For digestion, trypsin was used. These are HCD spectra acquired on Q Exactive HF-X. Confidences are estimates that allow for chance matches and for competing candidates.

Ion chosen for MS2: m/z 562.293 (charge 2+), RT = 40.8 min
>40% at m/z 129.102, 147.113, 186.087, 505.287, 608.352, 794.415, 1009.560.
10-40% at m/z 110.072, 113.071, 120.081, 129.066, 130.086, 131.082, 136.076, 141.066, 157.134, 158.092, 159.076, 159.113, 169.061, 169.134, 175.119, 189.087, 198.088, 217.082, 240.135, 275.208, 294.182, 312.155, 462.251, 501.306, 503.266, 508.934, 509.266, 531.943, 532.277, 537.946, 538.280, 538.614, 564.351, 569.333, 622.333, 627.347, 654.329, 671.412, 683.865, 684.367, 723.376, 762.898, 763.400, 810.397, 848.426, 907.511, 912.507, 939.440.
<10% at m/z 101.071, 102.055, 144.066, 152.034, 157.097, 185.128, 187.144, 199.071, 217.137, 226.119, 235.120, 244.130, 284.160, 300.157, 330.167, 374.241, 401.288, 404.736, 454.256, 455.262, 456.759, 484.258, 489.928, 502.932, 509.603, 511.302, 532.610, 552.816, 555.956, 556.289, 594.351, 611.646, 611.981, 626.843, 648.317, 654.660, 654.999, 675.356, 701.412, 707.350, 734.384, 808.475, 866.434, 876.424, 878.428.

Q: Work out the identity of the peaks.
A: 147.113: y1+ +K, 374.241: y3+ +NL, 511.302: y4+ +H, 608.352: y5+ +P, 723.376: y6+ +D, 794.415: y7+ +A, 454.256: y8++ +I, 217.082: b2+ +DT, 330.167: b3+ +I, 129.102: y1-H2O+, 130.086: y1-NH3+, 199.071: b2-H2O+, 312.155: b3-H2O+, 189.087: a2+, 300.157: internal IAD, 110.072: imm H

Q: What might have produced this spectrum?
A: DTIADPHNLK
Certainty: 99%
Likely interfering peptide: ASGTNDKPGGPHYILR/3 at m/z 561.63, with 159.076: b2+, 175.119: y1+, 401.288: y3+, 564.351: y4+, 701.412: y5+, 912.507: y8+, 1009.560: y9+